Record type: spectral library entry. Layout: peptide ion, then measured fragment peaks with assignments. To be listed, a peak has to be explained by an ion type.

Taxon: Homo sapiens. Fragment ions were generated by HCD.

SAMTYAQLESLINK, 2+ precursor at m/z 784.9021
129.10	36	y1-H2O
130.09	16	y1-NH3
131.08	14	a2
136.08	37	imm(Y)
147.11	51	y1
159.08	20	b2
201.12	72	internal SL
233.09	35	internal MT
261.16	75	y2
262.12	34	a3
290.12	17	b3
373.15	51	b4-H2O
374.24	40	y3
391.16	14	b4
536.21	14	b5-H2O
574.36	54	y5
607.25	18	b6-H2O
703.40	59	y6
816.48	43	y7
927.52	16	y8-NH3
944.54	45	y8
1015.58	100	y9
1064.48	63	b10-H2O
1178.64	49	y10
1279.68	22	y11
Confidence: very strong, 99%

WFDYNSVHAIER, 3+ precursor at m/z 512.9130
110.07	38	imm(H)
120.08	36	imm(F)
136.08	52	imm(Y)
159.09	100	imm(W)
175.12	31	y1
209.10	9	internal HA
251.10	25	internal DY-CO
263.10	11	internal FD
278.11	10	internal YN
279.10	9	internal DY
304.16	11	y2
306.16	27	a2
313.17	30	y5++
417.24	21	y3
463.24	19	y8++
488.28	49	y4
507.23	8	parent-NH3+++
507.57	12	parent-NH3+++ M+1
536.27	8	y9-NH3++
544.78	22	y9++
593.78	9	y10-NH3++
602.29	33	y10++
625.34	92	y5
667.31	7	y11-NH3++
675.82	23	y11++
724.41	19	y6
811.44	33	y7
925.48	26	y8
Confidence: very strong, 99%

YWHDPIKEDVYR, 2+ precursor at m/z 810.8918
136.08	8	imm(Y)
175.12	10	y1
253.09	53	internal HD
322.15	11	a2
324.15	2	internal WH
338.18	2	y2
350.15	3	b2
437.25	17	y3
439.17	4	internal WHD
469.19	2	b3-H2O
487.21	23	b3
510.28	7	y8++
552.28	6	y4
567.79	4	y9++
602.23	26	b4
636.32	45	y10++
720.84	2	y11-NH3++
729.36	11	y11++
1019.55	100	y8
1134.58	30	y9
1271.63	12	y10
Confidence: very strong, 99%

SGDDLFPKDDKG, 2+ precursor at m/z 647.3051
145.06	13	b2
201.13	5	internal DL-CO
204.14	11	y2
226.16	15	internal PK
229.12	6	internal DL
260.09	20	b3
288.08	6	internal GDD
319.16	20	y3
341.18	8	internal PKD
357.11	11	b4-H2O
375.12	44	b4
434.19	10	y4
456.21	19	internal PKDD
460.20	23	a5
470.19	13	b5-H2O
488.20	20	b5
517.76	6	y9++
562.29	8	y5
575.28	7	y10++
584.31	39	internal PKDDK
607.28	7	a6
617.26	7	b6-H2O
635.27	9	b6
638.30	6	parent-H2O++
641.33	6	y6-H2O
659.34	100	y6
806.41	47	y7
919.50	9	y8
975.45	10	b9
1034.52	6	y9
Confidence: very strong, 99%